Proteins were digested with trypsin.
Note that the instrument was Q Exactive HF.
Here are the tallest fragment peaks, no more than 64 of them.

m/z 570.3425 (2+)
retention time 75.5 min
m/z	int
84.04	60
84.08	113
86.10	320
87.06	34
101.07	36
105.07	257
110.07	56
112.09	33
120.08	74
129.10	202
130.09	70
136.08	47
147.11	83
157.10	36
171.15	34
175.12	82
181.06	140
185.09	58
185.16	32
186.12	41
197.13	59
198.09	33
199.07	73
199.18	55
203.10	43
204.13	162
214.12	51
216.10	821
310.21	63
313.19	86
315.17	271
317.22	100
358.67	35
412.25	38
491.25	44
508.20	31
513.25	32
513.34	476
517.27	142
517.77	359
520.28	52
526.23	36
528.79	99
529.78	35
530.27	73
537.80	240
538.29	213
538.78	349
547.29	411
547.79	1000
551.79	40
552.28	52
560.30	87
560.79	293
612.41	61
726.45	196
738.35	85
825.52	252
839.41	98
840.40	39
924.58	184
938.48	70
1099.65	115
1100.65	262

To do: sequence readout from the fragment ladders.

At charge 2+, a precursor m/z of 570.3425 gives a neutral mass of 1138.670 Da.

Stepping through the y ions from the C-terminus, beginning from water plus a proton (19.018):
y1 147.11: +128.09 = K
y2 204.13: +57.02 = G
y3 317.22: +113.09 = L/I
y5 513.34: +196.12 = possibly P + V (order not shown)
y6 612.41: +99.07 = V
y7 726.45: +114.04 = N
y8 825.52: +99.07 = V
y9 924.58: +99.06 = V
The whole peptide (MH+) lies 215.10 above the last y ion, matching possibly N + T, or Q + S (order not shown)

b series, read from the N-terminus, beginning at a proton (1.007):
b2 216.10: +215.09 = possibly N + T, or Q + S (order not shown)
b3 315.17: +99.07 = V

Partial sequence: [215.09 Da]VVNV[196.12 Da]LGK. Any L could be I.

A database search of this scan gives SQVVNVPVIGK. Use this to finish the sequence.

215.09 Da is SQ, whose residues add up to 215.091.
196.12 Da is PV, whose residues add up to 196.121.
Its calculated mass is 1138.671 Da, and the precursor gives 1138.670.

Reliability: 99%
Marked peaks: 216.10 (b2); 513.34 (y5); 86.10 (imm. L/I); 315.17 (b3); 825.52 (y8); 129.10 (y1-H2O); 726.45 (y7); 924.58 (y9); 204.13 (y2); 84.08 (imm. K-NH3); 317.22 (y3); 313.19 (int VVN); 147.11 (y1); 199.07 (b2-NH3); 130.09 (y1-NH3); 310.21 (int PVI); 612.41 (y6); 84.04 (imm. Q-NH3); 186.12 (y2-H2O); 412.25 (int VVNV); 101.07 (imm. Q); 87.06 (imm. N); 198.09 (b2-H2O)